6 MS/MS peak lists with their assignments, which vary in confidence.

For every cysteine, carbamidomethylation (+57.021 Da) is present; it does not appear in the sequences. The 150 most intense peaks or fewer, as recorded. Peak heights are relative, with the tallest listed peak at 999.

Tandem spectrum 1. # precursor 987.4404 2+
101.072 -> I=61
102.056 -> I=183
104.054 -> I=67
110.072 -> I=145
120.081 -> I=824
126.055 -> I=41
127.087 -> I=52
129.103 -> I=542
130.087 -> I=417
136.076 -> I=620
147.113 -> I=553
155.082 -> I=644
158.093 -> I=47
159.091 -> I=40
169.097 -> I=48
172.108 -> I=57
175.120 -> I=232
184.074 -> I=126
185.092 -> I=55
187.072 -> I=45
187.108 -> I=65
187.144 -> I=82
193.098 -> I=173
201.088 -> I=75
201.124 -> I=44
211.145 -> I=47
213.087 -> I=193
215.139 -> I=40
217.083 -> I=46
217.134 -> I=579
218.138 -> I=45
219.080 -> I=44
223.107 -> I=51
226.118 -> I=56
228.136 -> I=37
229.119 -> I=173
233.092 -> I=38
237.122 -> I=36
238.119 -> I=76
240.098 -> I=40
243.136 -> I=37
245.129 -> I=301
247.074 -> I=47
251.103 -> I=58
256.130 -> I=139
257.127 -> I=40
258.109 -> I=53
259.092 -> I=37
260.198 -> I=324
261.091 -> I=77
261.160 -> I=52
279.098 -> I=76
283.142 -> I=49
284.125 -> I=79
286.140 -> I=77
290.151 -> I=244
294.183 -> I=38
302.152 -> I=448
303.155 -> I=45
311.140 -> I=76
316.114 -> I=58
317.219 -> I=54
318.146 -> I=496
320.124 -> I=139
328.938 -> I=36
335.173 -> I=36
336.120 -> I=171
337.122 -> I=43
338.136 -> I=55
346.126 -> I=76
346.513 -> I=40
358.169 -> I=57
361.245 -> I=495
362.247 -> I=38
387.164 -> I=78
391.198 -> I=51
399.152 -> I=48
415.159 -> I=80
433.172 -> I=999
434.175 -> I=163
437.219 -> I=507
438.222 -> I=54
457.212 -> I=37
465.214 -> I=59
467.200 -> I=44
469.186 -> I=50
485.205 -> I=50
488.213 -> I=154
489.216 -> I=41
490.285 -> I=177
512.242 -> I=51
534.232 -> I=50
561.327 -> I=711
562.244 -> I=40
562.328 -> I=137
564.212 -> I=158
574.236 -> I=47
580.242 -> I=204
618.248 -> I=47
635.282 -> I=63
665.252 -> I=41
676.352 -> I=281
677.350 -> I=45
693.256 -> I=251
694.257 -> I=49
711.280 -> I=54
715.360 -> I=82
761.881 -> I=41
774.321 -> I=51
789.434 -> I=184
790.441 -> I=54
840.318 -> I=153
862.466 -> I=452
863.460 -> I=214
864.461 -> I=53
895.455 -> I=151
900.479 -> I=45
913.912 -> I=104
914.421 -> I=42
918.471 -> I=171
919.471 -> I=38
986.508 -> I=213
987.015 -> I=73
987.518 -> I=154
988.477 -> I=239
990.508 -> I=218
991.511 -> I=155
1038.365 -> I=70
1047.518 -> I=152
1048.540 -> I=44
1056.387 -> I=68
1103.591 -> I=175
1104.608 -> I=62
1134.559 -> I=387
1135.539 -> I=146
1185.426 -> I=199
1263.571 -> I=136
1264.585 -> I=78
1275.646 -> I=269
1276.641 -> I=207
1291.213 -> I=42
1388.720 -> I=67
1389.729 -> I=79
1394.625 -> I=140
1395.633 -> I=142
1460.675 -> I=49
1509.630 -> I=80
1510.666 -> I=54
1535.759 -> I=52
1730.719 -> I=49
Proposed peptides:
1) FPGYDMESEELDAETLK: 0.99
Modifications: none
Calculated mass: 1972.8612 Da
Explained intensity: 65%
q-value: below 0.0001
Precursor neutral mass: 1972.866 Da
Labelled peaks:
imm(E): 102.056
imm(M): 104.054
imm(F): 120.081
int PG-CO: 127.087
y1-H2O: 129.103
y1-NH3: 130.087
imm(Y): 136.076
y1: 147.113
int PG: 155.082
int DA: 187.072
int TL-CO: 187.144
int AE: 201.088
int LD-CO: 201.124
int TL: 215.139
int ES: 217.083
a2: 217.134
a2 iso1: 218.138
int DM-CO: 219.080
int LD: 229.119
int EL: 243.136
b2: 245.129
int DM: 247.074
int YD-CO: 251.103
int EE: 259.092
y2: 260.198
int ME: 261.091
int YD: 279.098
b3: 302.152
b3 iso1: 303.155
int DAE: 316.114
int PGY: 318.146
int GYD: 336.120
int GYD iso1: 337.122
int ESE: 346.126
y3: 361.245
y3 iso1: 362.247
int PGYD: 433.172
int PGYD iso1: 434.175
a4: 437.219
a4 iso1: 438.222
b4: 465.214
y4: 490.285
y5: 561.327
y5 iso1: 562.328
int PGYDM: 564.212
b5: 580.242
y6: 676.352
y6 iso1: 677.350
int PGYDME: 693.256
int PGYDME iso1: 694.257
b6: 711.280
y7: 789.434
y7 iso1: 790.441
b7: 840.318
y8-H2O: 900.479
y16²⁺: 913.912
y16²⁺ iso1: 914.421
y8: 918.471
y8 iso1: 919.471
y9: 1047.518
b9: 1056.387
y10: 1134.559
b10: 1185.426
y11: 1263.571
y11 iso1: 1264.585
y12: 1394.625
y12 iso1: 1395.633

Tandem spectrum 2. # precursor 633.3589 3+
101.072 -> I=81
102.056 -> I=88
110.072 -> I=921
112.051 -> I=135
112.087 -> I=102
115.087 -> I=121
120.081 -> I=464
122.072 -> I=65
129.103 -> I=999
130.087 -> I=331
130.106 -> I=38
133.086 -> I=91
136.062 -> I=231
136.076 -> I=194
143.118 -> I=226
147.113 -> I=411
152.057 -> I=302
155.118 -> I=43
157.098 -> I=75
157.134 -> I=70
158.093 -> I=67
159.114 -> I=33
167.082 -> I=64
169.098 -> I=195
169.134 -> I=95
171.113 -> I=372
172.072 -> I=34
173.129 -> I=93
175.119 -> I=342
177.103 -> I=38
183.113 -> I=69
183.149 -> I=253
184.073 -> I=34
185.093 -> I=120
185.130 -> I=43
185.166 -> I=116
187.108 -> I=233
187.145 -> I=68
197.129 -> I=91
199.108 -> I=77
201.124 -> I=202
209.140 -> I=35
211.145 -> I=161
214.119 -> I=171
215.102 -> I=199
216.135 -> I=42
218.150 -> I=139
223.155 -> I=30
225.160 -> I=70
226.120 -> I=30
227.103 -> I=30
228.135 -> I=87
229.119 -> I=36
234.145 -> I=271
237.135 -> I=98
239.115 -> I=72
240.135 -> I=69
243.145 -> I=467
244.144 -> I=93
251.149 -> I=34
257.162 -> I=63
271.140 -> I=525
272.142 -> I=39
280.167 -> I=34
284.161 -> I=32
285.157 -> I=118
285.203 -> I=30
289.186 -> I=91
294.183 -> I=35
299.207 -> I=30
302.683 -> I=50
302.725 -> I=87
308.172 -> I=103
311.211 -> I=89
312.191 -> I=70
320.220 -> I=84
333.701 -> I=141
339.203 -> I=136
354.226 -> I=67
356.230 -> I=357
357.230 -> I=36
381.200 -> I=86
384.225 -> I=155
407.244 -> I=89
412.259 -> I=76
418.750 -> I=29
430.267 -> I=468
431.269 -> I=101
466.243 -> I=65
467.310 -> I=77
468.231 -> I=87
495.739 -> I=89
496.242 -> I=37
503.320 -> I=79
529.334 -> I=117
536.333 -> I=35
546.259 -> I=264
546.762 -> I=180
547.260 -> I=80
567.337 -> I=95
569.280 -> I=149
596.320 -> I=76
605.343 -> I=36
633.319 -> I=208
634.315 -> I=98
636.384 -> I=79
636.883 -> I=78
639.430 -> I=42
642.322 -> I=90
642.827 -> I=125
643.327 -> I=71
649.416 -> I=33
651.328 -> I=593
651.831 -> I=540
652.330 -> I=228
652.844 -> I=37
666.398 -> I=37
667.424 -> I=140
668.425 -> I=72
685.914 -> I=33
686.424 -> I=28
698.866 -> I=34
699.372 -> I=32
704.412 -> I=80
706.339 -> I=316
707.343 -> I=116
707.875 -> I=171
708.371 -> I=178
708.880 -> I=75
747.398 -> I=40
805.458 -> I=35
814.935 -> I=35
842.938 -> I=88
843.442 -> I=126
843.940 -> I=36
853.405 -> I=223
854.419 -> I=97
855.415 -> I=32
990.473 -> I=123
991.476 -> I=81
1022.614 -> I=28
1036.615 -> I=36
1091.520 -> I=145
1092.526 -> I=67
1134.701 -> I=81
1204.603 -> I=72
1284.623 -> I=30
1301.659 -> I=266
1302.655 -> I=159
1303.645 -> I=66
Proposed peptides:
1) RKS(ph)LSLPSLGIHVPVSK: 0.65
2) RKSLS(ph)LPSLGIHVPVSK: 0.30
Too few site-determining ions to place the modification firmly.
Precursor neutral mass: 1897.055 Da
Labelled peaks (top candidate):
imm(H): 110.072
imm(R-NH3): 112.087
y1-H2O: 129.103
y1-NH3: 130.087
y1-H2O iso1: 130.106
y1: 147.113
y2-H2O: 216.135
y2: 234.145
int PVS: 284.161
b2: 285.203
int GIH: 308.172
y6²⁺: 333.701
b3-H3PO4: 354.226
int GIHV: 407.244
y4-H2O: 412.259
y8²⁺: 418.750
y4: 430.267
y4 iso1: 431.269
b8-H2O²⁺: 466.243
b4-H3PO4: 467.310
y5: 529.334
y11²⁺: 567.337
int PSLGIH: 605.343
b12-H3PO4²⁺: 636.384
b12-H3PO4²⁺ iso1: 636.883
y6: 666.398
b6-H3PO4: 667.424
b6-H3PO4 iso1: 668.425
b13-H3PO4²⁺: 685.914
b6-H2O: 747.398
y10: 1036.615
b11-H3PO4: 1134.701

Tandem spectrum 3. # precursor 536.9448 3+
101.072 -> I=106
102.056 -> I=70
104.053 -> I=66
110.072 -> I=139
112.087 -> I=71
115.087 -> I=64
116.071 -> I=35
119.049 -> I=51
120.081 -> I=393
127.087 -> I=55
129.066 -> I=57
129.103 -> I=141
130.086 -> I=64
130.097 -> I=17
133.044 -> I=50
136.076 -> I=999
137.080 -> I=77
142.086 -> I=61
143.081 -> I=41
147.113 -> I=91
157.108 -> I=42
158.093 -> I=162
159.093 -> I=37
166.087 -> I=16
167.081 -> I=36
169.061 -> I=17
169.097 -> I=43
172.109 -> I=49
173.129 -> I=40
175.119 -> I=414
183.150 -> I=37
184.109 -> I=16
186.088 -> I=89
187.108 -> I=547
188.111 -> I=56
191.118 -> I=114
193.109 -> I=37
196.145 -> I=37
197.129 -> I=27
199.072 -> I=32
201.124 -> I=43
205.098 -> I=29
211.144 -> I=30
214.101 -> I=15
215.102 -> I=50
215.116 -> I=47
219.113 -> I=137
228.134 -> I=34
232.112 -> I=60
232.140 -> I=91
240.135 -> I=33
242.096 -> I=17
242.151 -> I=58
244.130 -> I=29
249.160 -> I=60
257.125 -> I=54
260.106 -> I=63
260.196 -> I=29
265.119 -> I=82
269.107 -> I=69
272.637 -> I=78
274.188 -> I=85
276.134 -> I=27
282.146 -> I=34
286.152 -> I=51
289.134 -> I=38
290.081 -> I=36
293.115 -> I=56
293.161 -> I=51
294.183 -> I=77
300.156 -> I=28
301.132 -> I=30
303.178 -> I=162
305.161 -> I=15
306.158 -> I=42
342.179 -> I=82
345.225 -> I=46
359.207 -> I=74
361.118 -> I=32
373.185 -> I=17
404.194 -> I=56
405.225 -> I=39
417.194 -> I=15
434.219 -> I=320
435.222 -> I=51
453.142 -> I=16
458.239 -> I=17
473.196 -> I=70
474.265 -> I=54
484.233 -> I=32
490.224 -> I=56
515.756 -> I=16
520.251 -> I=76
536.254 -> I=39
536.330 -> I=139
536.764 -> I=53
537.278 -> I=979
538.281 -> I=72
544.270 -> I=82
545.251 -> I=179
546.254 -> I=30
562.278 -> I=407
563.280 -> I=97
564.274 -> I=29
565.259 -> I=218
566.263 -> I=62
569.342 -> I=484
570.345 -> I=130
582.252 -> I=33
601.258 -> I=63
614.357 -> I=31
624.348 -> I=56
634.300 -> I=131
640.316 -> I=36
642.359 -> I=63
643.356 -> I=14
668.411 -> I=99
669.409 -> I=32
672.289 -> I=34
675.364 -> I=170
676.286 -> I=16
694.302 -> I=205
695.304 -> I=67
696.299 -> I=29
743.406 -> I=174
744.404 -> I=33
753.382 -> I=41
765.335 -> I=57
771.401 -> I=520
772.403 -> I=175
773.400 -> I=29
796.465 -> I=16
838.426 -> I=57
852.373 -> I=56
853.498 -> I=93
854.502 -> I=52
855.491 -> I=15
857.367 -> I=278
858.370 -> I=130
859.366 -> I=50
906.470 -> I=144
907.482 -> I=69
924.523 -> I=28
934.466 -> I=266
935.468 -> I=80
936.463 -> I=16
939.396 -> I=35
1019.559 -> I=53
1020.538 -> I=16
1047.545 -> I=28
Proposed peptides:
1) RPLTSSEYIQMAGR: 0.99
Modifications: none
Calculated mass: 1607.8090 Da
Explained intensity: 39%
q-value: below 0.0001
Precursor neutral mass: 1607.813 Da
Labelled peaks:
imm(Q): 101.072
imm(E): 102.056
imm(M): 104.053
imm(R-NH3): 112.087
imm(Y): 136.076
imm(Y) iso1: 137.080
y1-H2O: 157.108
y1-NH3: 158.093
y1: 175.119
y2-NH3: 215.116
y2: 232.140
int MAG: 260.106
y3-NH3: 286.152
y3: 303.178
y4-NH3: 417.194
y4: 434.219
y4 iso1: 435.222
y8²⁺: 484.233
int YIQM: 536.254
y5-NH3: 545.251
y5-NH3 iso1: 546.254
y5: 562.278
y5 iso1: 563.280
b6-H2O: 624.348
b6: 642.359
y6: 675.364
a7: 743.406
a7 iso1: 744.404
b7: 771.401
b7 iso1: 772.403
b7 iso2: 773.400
y7: 838.426
a8: 906.470
b8: 934.466
b8 iso1: 935.468
b8 iso2: 936.463
a9: 1019.559
b9: 1047.545

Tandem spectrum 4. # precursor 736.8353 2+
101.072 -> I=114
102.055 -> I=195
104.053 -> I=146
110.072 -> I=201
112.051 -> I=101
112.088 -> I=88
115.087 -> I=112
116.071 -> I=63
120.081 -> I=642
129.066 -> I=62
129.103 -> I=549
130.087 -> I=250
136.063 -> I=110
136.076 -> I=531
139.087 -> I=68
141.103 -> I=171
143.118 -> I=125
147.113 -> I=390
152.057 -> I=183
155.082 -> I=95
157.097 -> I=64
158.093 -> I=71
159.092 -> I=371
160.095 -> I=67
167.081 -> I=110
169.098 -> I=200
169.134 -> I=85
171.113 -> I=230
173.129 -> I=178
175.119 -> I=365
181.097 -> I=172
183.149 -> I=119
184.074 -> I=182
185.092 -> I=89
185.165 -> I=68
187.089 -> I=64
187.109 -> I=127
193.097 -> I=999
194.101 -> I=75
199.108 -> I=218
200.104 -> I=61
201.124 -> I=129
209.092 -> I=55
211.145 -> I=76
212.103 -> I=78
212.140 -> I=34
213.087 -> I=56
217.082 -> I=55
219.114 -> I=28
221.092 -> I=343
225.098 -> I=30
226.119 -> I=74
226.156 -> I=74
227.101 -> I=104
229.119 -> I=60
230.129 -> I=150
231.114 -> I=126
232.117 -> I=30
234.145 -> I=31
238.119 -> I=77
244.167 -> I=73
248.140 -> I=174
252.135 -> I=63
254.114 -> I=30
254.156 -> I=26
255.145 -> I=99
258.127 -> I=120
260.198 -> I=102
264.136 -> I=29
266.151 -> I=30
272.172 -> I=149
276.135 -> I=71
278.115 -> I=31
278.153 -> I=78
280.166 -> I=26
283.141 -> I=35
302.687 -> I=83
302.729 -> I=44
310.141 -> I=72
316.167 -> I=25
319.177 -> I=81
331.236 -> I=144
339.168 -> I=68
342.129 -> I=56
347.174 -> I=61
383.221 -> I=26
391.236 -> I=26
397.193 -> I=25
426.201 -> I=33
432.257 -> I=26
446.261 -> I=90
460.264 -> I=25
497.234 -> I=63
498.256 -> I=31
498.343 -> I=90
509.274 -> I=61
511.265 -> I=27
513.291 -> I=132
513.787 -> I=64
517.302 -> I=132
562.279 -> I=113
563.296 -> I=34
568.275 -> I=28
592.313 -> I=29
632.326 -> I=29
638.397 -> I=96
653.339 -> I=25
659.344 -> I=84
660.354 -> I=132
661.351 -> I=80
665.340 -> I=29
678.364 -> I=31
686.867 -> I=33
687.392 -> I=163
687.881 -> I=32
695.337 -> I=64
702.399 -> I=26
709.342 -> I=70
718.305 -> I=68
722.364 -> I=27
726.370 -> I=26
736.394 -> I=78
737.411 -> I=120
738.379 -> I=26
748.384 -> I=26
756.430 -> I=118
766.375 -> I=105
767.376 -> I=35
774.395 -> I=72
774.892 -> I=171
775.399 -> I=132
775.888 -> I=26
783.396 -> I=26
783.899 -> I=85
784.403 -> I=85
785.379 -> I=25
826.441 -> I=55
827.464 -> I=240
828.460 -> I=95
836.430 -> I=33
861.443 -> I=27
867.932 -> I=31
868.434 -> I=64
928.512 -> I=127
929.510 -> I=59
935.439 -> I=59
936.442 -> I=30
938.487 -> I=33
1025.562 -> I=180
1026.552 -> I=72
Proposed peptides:
1) GYEPTAS(ph)GLADALK: 0.95
2) GYEPT(ph)ASGLADALK: 0.05
Too few site-determining ions to place the modification firmly.
Modifications: phosphorylation on S7
Calculated mass: 1471.6596 Da
Explained intensity: 32%
Precursor neutral mass: 1471.656 Da
Labelled peaks (top candidate):
imm(E): 102.055
y1-H2O: 129.103
y1-NH3: 130.087
imm(Y): 136.076
y1: 147.113
a2: 193.097
a2 iso1: 194.101
b2: 221.092
y2: 260.198
y3: 331.236
y4: 446.261
y11-H3PO4²⁺: 513.291
y5: 517.302
y11²⁺: 562.279
y13-H3PO4²⁺: 659.344
y7: 687.392
y8-H3PO4: 756.430
y9-H3PO4: 827.464
y9-H3PO4 iso1: 828.460
y10-H3PO4: 928.512
y10-H3PO4 iso1: 929.510
y11-H3PO4: 1025.562

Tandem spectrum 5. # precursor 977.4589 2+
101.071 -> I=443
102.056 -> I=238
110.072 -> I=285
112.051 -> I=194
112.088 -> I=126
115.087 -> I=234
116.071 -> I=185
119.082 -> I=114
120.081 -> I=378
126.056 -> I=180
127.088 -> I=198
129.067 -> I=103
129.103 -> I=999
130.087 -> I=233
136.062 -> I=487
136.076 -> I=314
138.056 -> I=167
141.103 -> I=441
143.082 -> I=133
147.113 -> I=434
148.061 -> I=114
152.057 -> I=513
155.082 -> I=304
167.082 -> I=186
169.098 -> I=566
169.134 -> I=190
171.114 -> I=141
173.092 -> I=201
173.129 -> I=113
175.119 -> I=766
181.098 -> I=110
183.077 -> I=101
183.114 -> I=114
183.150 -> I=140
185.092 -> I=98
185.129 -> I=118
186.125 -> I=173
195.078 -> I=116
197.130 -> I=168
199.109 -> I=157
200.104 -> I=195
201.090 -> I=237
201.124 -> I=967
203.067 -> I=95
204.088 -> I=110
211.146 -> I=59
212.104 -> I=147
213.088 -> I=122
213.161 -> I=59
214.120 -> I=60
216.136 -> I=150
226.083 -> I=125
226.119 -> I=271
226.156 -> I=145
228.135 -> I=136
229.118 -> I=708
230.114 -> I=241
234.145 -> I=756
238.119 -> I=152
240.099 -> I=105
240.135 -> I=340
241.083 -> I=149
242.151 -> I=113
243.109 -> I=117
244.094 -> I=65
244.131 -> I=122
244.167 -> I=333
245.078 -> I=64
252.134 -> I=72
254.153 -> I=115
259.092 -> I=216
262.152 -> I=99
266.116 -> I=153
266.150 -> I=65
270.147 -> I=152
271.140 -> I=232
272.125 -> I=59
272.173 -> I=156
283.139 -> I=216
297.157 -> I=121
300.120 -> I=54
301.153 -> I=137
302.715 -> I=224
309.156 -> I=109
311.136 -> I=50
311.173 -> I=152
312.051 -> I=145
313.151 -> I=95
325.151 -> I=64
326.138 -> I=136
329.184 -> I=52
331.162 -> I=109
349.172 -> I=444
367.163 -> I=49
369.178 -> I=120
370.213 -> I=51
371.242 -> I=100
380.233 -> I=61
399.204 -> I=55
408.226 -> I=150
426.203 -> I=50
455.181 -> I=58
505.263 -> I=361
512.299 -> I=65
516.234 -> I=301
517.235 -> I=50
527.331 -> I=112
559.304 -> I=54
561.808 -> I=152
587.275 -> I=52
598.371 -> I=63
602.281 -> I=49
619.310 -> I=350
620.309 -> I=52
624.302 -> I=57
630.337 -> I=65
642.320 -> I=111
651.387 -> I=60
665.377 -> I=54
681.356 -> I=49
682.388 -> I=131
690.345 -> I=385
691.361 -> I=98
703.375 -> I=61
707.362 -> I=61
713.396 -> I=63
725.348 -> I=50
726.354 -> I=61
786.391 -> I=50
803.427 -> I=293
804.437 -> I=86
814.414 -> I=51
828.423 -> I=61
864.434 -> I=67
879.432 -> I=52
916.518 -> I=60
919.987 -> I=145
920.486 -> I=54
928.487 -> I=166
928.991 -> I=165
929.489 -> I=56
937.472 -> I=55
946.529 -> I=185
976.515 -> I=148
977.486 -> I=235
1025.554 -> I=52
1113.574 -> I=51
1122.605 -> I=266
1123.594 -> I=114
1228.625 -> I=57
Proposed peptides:
1) DIVDGKDS(ph)QILANGVDSK: 0.90
Modifications: phosphorylation on S8
Calculated mass: 1952.9092 Da
Explained intensity: 29%
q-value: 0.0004
Precursor neutral mass: 1952.903 Da
Labelled peaks:
imm(Q): 101.071
y1-H2O: 129.103
y1-NH3: 130.087
y1: 147.113
a2: 201.124
y2-H2O: 216.136
b2: 229.118
y2: 234.145
int ANG: 243.109
int NGV: 271.140
int VDG: 272.125
int DGK: 301.153
y3-H2O: 331.162
y3: 349.172
y5: 505.263
y6-NH3: 602.281
y6: 619.310
y6 iso1: 620.309
y7: 690.345
y8: 803.427
y8 iso1: 804.437
y16-H3PO4²⁺: 814.414
y9: 916.518
y12-H3PO4: 1228.625

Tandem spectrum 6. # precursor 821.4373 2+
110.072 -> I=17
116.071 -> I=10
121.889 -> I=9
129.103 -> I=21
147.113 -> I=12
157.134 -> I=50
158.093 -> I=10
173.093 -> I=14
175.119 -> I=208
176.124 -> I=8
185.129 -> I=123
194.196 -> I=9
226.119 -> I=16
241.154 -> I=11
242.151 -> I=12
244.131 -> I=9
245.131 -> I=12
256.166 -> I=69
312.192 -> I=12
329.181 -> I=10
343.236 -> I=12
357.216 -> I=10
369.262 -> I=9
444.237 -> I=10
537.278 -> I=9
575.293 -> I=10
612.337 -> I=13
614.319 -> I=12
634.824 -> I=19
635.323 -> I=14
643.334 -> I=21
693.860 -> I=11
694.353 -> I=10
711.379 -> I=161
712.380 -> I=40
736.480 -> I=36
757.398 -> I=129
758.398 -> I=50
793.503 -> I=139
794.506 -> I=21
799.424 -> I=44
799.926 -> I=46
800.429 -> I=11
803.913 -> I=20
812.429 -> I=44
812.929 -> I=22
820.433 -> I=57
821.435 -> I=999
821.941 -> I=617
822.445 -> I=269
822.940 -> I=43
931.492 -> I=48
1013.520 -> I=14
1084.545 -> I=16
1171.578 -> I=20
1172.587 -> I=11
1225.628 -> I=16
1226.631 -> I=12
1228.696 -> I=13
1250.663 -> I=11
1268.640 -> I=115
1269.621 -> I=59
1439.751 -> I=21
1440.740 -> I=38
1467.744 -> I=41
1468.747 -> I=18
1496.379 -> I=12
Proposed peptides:
1) LAATPSAYRPPAAAER: 0.90
Modifications: none
Calculated mass: 1640.8635 Da
Explained intensity: 84%
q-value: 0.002
Precursor neutral mass: 1640.860 Da
Labelled peaks:
a2: 157.134
y1-NH3: 158.093
int AT: 173.093
y1: 175.119
y1 iso1: 176.124
b2: 185.129
int AAT-H2O: 226.119
int AAT: 244.131
b3: 256.166
b4: 357.216
int PSAYR: 575.293
b7: 612.337
y6: 614.319
y12-NH3²⁺: 634.824
y12-NH3²⁺ iso1: 635.323
y12²⁺: 643.334
y13²⁺: 693.860
y7-NH3: 694.353
y7: 711.379
y7 iso1: 712.380
b8-H2O: 757.398
b8-H2O iso1: 758.398
parent-H2O²⁺: 812.429
parent-H2O²⁺ iso1: 812.929
parent²⁺: 821.435
parent²⁺ iso1: 821.941
parent²⁺ iso2: 822.445
parent²⁺ iso3: 822.940
b9: 931.492
y9-NH3: 1013.520
y10-NH3: 1084.545
y11-NH3: 1171.578
y11-NH3 iso1: 1172.587
b13-NH3: 1250.663
y12-NH3: 1268.640
y14-H2O: 1439.751
y14-NH3: 1440.740
b15: 1467.744
b15 iso1: 1468.747

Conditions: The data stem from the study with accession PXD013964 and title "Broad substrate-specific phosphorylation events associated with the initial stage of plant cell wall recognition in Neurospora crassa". The sample was obtained from Neurospora crassa. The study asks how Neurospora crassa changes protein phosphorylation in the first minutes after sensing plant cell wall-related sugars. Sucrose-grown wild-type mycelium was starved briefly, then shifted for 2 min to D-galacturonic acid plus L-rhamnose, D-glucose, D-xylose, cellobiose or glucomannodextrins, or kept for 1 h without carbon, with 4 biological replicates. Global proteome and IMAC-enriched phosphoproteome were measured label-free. Proteolysis was carried out with trypsin. MS used: Q Exactive.